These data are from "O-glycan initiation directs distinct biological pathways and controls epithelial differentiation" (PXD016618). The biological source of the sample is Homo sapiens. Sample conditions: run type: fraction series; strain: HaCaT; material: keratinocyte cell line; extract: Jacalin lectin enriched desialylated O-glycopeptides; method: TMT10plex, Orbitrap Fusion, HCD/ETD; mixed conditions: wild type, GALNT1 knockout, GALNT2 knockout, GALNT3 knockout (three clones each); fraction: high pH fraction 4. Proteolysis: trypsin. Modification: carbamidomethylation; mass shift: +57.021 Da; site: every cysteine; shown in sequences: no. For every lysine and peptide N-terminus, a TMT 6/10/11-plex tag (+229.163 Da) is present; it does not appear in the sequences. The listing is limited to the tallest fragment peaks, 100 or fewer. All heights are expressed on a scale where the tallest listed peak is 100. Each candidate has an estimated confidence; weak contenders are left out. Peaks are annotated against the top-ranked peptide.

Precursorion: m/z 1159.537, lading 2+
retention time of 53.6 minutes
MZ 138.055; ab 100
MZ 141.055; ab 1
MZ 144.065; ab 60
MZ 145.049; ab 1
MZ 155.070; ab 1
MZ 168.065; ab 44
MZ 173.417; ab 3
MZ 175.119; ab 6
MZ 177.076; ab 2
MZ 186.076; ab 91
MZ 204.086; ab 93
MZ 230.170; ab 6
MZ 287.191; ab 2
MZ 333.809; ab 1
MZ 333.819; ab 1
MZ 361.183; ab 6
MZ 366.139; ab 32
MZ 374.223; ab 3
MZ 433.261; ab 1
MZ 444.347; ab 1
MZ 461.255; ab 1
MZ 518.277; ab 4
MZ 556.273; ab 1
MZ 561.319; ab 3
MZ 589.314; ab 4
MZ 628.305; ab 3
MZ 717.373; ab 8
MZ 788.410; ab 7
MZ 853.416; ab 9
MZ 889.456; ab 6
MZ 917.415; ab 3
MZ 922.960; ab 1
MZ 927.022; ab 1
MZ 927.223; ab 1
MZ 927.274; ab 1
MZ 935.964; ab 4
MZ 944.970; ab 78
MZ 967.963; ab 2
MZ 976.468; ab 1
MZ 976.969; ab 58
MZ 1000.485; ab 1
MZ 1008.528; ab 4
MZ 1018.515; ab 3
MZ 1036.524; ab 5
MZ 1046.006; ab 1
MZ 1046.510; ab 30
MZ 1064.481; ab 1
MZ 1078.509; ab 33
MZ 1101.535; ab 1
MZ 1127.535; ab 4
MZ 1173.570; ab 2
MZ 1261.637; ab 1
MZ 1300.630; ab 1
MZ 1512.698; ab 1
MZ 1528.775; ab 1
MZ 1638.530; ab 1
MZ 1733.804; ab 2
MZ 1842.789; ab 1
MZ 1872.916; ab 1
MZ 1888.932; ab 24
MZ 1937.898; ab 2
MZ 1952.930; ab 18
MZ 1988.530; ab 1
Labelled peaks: 175.12 = y1 +R, 917.42 = y8, 1064.48 = y9 +F, 287.19 = b1 +G, 374.22 = b2 +S, 461.26 = b3 +S, 518.28 = b4 +G, 589.31 = b5 +A, 717.37 = b6 +Q, 788.41 = b7 +A, 889.46 = b8 +T, 1036.52 = b9 +F, 1261.64 = b11 +PQ, 628.31 = y6-CH4SO, 853.42 = y8-CH4SO, 1000.49 = y9-CH4SO, 1101.54 = y10-CH4SO, 1300.63 = y12-CH4SO, 1018.52 = b9-H2O, 433.26 = a3, 561.32 = a5, 1008.53 = a9, 138.06 = HexNAc fragment oxonium, 144.07 = HexNAc fragment oxonium, 168.07 = HexNAc-2H2O oxonium, 186.08 = HexNAc-H2O oxonium, 204.09 = HexNAc oxonium, 366.14 = HexHexNAc oxonium, 976.97 = Y0^2+, 1078.51 = Y1^2+, 1952.93 = Y0, 1127.54 = precursor-CH4SO^2+, 230.17 = intact tag
Interpretation: GSSGAQATFPQGPSM[+15.9949]ER and O-linked sugar of composition HexNAc1Hex1 (+365.132 Da), position not fixed by the fragments
Match probability: 90%
Observed mass: 2317.059 Da